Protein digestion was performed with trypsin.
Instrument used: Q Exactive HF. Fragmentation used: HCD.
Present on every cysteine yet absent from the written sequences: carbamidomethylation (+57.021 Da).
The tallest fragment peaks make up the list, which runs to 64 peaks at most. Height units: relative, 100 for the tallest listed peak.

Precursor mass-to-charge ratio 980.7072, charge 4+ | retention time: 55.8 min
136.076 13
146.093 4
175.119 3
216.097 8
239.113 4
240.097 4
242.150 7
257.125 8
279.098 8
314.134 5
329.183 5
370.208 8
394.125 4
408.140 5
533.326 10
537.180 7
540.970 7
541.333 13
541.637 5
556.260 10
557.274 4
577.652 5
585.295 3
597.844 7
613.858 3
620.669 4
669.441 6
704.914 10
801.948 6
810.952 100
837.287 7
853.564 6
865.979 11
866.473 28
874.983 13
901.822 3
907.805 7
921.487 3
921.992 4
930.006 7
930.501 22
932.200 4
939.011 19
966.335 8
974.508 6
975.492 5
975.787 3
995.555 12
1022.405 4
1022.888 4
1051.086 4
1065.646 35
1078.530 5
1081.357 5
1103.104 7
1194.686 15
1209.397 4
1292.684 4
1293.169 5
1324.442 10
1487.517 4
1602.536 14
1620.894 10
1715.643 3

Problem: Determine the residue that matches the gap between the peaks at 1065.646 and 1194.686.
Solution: gap=129.040; residue=glutamate (E); residue mass=129.043

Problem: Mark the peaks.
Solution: imm(Y) 136.076, y1 175.119, int. SQ 216.097, int. QL 242.150, int. QQ 257.125, b2 279.098, int. PDT 314.134, int. LSQ 329.183, int. QLQ 370.208, int. DYD 394.125, b3 408.140, y10²⁺ 533.326, b4 537.180, y15³⁺ 540.970, int. PDTIE 556.260, y11²⁺ 597.844, y6 669.441, y13²⁺ 704.914, y15-H2O²⁺ 801.948, y15²⁺ 810.952, b8 837.287, y8 853.564, y16-H2O²⁺ 865.979, y16-NH3²⁺ 866.473, y16²⁺ 874.983, y17-H2O²⁺ 930.006, y17-NH3²⁺ 930.501, y17²⁺ 939.011, b9 966.335, y18²⁺ 995.555, y10 1065.646, b10 1081.357, y20²⁺ 1103.104, y11 1194.686, b12 1324.442, b13 1487.517, b14 1602.536, y15 1620.894, b15 1715.643

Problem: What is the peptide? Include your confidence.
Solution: YDEEGGGEEDQDYDLSQLQQPDTIEPDAIKPVGIR (99%)

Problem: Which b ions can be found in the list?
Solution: b2, b3, b4, b8, b9, b10, b12, b13, b14 and b15.